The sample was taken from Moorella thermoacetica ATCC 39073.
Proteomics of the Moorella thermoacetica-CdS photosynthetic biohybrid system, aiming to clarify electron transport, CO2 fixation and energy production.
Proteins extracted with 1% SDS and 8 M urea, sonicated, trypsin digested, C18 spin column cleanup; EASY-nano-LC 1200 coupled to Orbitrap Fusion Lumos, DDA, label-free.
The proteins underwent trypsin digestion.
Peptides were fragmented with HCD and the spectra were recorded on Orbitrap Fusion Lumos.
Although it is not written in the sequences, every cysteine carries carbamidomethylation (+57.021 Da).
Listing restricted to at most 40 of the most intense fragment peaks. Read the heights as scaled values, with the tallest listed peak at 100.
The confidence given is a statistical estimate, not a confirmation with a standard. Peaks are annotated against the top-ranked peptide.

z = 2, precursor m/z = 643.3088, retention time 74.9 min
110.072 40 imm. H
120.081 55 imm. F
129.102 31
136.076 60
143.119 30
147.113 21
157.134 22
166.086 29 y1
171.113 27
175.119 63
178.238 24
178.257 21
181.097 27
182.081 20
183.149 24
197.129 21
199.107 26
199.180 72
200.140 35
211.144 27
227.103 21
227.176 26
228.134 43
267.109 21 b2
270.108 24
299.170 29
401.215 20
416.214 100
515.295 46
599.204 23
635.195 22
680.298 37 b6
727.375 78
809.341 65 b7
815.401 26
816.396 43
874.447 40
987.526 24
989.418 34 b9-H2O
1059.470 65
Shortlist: {"EHDANIEPTIF": 0.65}